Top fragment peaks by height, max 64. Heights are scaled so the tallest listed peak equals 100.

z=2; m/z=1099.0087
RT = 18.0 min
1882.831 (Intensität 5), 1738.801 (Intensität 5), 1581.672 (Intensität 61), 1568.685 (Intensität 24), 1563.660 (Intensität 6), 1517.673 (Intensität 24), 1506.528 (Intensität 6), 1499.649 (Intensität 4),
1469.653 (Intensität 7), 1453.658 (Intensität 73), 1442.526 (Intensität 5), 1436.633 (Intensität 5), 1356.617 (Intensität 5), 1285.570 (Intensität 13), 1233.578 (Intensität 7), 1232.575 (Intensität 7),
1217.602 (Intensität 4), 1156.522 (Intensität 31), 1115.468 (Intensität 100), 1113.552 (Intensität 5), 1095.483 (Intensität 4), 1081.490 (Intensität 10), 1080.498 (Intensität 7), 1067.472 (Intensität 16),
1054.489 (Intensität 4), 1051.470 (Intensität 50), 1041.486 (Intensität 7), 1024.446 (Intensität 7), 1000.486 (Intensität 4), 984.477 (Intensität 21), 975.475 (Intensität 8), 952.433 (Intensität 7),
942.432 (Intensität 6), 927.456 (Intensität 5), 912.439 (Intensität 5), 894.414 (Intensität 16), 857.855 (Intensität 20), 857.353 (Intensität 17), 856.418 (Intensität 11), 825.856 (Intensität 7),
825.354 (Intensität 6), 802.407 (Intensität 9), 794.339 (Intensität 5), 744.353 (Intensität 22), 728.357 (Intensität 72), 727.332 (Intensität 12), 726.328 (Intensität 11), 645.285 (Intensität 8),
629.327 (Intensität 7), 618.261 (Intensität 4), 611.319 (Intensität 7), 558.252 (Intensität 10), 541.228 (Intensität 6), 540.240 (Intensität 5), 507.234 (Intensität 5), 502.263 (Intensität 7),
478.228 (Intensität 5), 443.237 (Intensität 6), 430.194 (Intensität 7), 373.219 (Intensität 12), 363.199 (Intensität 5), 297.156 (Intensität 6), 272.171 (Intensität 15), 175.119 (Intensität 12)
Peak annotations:
y1 +R	175.119
y2 +P	272.171
y3 +T	373.219
y4 +E	502.263
y6 +PE	728.357
y7 +Q	856.418
y8 +A	927.456
y9 +G	984.477
y11 +GD	1156.522
y12 +E	1285.570
y14 +PA	1453.658
y14++	727.332
y15 +D	1568.685
b6	629.327
b7 +D	744.353
b9 +PA	912.439
b10 +E	1041.486
b15	1469.653
y14-NH3	1436.633
b6-H2O	611.319
b11-H2O	1080.498
b11-NH3	1081.490
AQP internal	297.156
Putative peptide: (ac)-VSQGSKDPAEGDGAQPEETPR (prob. 0.85); VSQGSK(ac)DPAEGDGAQPEETPR (prob. 0.10)
Positional isomers that this scan does not fully resolve.
Calculated monoisotopic mass: 2195.9931 Da; Precursor error: +4.4 ppm; Matched intensity: 44%; Bonds covered: 12 of 20; Neutral mass: 2196.003 Da; Order not fixed by the main ion series: V1-K6, P8-A9, G11-D12, P16-E17

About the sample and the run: The sample was taken from Homo sapiens. Protein amino groups acetylated, ubiquitin removed by USP2 catalytic core, freed lysine amines chemically tagged; ubiquitinated peptides isolated by COFRADIC fractionation; LC-MS/MS on Q Exactive. Conditions of this sample: run type: fraction series; strain: Jurkat; material: cell lysate; extract: ubiquitinated peptides (COFRADIC enrichment); method: Q Exactive. Proteolytic enzyme: trypsin. Fragmentation technique: HCD.